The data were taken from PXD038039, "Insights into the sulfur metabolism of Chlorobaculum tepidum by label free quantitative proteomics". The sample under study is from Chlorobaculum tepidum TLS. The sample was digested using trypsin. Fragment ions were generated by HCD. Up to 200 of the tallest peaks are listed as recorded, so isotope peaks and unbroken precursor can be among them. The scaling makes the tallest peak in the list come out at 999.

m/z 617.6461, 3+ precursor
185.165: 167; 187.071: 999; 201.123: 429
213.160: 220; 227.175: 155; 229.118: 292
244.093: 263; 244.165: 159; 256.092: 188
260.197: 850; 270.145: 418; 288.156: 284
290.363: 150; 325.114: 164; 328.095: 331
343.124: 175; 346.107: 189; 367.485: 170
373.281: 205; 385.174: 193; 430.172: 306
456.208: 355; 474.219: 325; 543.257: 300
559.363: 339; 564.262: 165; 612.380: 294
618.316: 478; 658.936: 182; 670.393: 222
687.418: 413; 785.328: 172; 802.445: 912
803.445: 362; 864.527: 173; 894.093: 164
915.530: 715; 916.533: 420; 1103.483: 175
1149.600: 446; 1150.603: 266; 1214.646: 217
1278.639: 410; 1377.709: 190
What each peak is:
m/z 260.197: y2 +LK
m/z 373.281: y3 +I
m/z 559.363: y4 +W
m/z 687.418: y5 +Q
m/z 802.445: y6 +D
m/z 915.530: y7 +L
m/z 1149.600: y9 +SM[+15.9949]
m/z 1278.639: y10 +E
m/z 1377.709: y11 +V
m/z 187.071: b2 +AD
m/z 474.219: b5 +SSL
m/z 670.393: y5-NH3
m/z 1214.646: y10-CH4SO
m/z 256.092: b3-H2O
m/z 343.124: b4-H2O
m/z 456.208: b5-H2O
m/z 185.165: internal LV-CO
m/z 201.123: internal SL
m/z 213.160: internal LV
m/z 227.175: internal IL
m/z 229.118: internal VE
m/z 244.093: internal DQ
m/z 270.145: internal SSL-H2O
m/z 288.156: internal SSL
m/z 430.172: internal DQW
m/z 543.257: internal LDQW
m/z 803.445: y6 iso1
m/z 916.533: y7 iso1
m/z 1150.603: y9 iso1
Call: ADSSLVESM[+15.9949]LDQWILK, probability 0.99
Modifications: oxidation on M9 | Elemental formula: C81H131N19O28S | Precursor mass error: +1.8 ppm | Share of listed intensity explained: 77% | Backbone bonds with an ion: 10 of 15 | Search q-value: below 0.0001 | Source protein: Transcriptional regulator HTH-type FeoC domain-containing protein (CT1741, Q8KBP4) | Residues: 62-77 | Residues whose order the peaks leave open: A1-D2, S3-L5, S8-M9, L15-K16